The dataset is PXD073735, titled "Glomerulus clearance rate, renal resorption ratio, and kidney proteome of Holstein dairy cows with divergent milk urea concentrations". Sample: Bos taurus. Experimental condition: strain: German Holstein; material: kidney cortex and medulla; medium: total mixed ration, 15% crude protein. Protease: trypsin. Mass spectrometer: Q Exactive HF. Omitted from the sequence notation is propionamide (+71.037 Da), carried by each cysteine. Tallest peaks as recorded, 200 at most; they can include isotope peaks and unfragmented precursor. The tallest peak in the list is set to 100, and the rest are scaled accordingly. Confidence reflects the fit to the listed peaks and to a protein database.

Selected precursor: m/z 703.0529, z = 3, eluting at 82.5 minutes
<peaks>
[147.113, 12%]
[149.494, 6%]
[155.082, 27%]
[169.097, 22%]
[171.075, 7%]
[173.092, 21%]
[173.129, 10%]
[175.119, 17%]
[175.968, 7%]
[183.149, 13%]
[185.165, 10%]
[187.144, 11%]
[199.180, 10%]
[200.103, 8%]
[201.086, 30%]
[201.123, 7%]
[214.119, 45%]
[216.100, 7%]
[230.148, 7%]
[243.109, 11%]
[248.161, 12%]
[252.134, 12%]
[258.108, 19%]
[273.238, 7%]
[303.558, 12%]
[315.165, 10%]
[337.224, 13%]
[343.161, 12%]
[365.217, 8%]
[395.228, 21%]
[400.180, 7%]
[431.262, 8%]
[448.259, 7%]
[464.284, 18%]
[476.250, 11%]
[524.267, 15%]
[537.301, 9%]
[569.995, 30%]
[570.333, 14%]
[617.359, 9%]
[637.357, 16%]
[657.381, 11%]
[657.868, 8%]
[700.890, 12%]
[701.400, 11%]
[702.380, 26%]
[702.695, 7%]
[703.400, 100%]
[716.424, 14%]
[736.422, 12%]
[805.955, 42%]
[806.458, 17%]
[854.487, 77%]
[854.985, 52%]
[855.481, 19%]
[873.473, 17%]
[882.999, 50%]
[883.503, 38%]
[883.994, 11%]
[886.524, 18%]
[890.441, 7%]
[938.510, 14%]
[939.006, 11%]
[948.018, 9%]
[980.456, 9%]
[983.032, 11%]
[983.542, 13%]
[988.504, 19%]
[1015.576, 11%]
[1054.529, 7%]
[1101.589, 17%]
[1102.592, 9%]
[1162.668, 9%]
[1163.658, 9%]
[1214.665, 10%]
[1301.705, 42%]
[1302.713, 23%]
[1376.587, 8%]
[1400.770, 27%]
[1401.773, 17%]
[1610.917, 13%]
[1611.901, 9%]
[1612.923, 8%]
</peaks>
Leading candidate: AAAEGPPIVSLLDHVIEFTK - 99%
Modified residues: none
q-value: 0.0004
Source protein: Carnitine O-acetyltransferase (CRAT, Q08DN5)
Location: 344-363
Species: Bos taurus
Measured neutral mass: 2106.137 Da
Order taken from the database: P7-I8
What each peak is: 147.113 y1, 155.082 int GP, 173.092 int AE-CO, 173.129 int SL-CO, 201.086 int AE, 201.123 int SL, 214.119 b3, 230.148 y2-H2O, 248.161 y2, 252.134 int GPP, 258.108 int AEG, 315.165 a4, 343.161 b4, 365.217 int GPPI, 395.228 y3, 400.180 b5, 524.267 y4, 637.357 y5, 700.890 y12++, 736.422 y6, 805.955 y14++, 806.458 y14++ 13C, 854.487 y15++, 854.985 y15++ 13C, 855.481 y15++ 13C2, 873.473 y7, 882.999 y16++, 883.503 y16++ 13C, 938.510 y17-H2O++, 939.006 y17-H2O++ 13C, 983.032 y18++, 983.542 y18++ 13C, 988.504 y8, 1101.589 y9, 1102.592 y9 13C, 1214.665 y10, 1301.705 y11, 1302.713 y11 13C, 1400.770 y12, 1401.773 y12 13C, 1610.917 y14